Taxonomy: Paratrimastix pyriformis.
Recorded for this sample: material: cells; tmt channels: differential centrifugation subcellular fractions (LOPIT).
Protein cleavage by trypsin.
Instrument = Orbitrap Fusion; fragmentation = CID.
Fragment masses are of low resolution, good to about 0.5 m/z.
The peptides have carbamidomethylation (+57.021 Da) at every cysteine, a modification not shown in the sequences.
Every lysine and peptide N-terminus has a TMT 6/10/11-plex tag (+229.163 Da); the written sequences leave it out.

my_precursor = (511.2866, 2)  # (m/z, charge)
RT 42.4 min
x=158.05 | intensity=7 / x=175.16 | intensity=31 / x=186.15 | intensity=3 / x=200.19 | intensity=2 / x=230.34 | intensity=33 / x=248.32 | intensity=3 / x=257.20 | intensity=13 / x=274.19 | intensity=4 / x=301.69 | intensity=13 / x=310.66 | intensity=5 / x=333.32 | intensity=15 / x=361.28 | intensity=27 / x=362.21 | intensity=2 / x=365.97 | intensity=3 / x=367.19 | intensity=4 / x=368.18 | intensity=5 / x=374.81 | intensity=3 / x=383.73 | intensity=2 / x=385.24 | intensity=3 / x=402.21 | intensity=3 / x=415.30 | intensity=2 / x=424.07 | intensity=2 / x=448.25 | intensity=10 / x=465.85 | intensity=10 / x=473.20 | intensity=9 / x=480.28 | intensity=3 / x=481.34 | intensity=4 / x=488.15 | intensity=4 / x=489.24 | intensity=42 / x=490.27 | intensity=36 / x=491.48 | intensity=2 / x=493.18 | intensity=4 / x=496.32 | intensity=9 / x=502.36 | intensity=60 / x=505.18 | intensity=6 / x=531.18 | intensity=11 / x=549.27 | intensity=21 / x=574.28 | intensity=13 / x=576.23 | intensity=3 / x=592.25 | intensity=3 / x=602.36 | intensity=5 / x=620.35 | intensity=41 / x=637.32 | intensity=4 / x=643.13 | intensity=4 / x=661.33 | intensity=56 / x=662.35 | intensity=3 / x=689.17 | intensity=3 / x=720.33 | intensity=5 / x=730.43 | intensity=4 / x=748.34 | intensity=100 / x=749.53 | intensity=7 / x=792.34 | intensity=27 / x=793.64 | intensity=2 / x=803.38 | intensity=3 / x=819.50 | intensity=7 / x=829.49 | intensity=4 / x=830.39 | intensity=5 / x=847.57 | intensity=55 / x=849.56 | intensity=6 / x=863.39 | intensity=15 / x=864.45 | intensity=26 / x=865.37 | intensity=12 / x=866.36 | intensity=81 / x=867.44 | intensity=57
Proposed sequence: MSTAQVR (99%)
PTMs: only the fixed ones; Calculated mass: 1020.5589 Da; Precursor error: -0.3 ppm; Share of listed intensity explained: 53%; Backbone bonds with an ion: 6 of 6; Source protein: DNA-directed RNA polymerase subunit (PAPYR_4329, A0ABQ8UK52); Residues whose order the peaks leave open: none
Annotation:
- 158.05: y(1)-NH3
- 175.16: y(1)
- 257.20: y(2)-NH3
- 274.19: y(2)
- 333.32: a(1)
- 361.28: b(1)
- 362.21: b(1) iso1
- 385.24: y(3)-NH3
- 402.21: y(3)
- 448.25: b(2)
- 473.20: y(4)
- 502.36: precursor-H2O²⁺
- 531.18: b(3)-H2O
- 549.27: b(3)
- 574.28: y(5)
- 602.36: b(4)-H2O
- 620.35: b(4)
- 661.33: y(6)
- 662.35: y(6) iso1
- 730.43: b(5)-H2O
- 748.34: b(5)
- 749.53: b(5) iso1
- 819.50: a(6)
- 829.49: b(6)-H2O
- 830.39: b(6)-NH3
- 847.57: b(6)